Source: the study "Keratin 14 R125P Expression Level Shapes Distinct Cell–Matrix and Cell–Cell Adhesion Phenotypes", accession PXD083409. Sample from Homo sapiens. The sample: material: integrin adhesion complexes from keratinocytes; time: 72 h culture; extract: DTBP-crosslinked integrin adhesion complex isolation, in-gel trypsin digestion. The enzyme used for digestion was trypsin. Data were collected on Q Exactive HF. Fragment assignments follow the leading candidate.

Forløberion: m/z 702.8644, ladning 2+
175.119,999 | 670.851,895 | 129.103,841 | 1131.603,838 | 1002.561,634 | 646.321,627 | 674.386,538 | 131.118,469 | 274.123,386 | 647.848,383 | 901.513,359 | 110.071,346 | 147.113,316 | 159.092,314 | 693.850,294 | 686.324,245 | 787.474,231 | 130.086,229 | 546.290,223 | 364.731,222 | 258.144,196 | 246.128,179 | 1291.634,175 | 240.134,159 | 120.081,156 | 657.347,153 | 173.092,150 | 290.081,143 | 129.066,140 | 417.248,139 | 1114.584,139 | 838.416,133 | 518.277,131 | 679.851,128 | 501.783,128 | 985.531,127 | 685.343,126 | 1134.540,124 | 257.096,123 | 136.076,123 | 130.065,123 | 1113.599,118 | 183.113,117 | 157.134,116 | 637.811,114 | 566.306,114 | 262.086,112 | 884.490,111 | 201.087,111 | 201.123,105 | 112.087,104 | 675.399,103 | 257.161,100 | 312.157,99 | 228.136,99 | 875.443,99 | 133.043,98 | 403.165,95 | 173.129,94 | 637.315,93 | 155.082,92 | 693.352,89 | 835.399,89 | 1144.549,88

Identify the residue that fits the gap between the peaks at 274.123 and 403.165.
The gap amounts to 129.042; the matching residue is glutamate (E) at residue mass 129.043.

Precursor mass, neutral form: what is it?
1403.714 Da, which is the difference m/z − 1.00728 multiplied by 2.

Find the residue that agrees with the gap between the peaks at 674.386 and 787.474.
That is a gap of 113.088, so it matches leucine or isoleucine (L/I) (residue mass 113.084).

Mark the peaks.
175.119 y1
417.248 y3
546.290 y4
674.386 y5
787.474 y6
901.513 y7
1002.561 y8
501.783 y8++
1131.603 y9
566.306 y9++
1291.634 y10
646.321 y10++
274.123 b2
403.165 b3
884.490 y7-NH3
985.531 y8-NH3
1113.599 y9-H2O
1114.584 y9-NH3
637.315 y10-H2O++
637.811 y10-NH3++
246.128 a2
228.136 internal NI
240.134 internal KE-H2O
258.144 internal KE
262.086 internal C(+57.02)E-CO
290.081 internal C(+57.02)E
112.087 imm. R-NH3
133.043 imm. C(cam)

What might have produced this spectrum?
LC(+57.02)ETNIKELER
Probability correct: 99%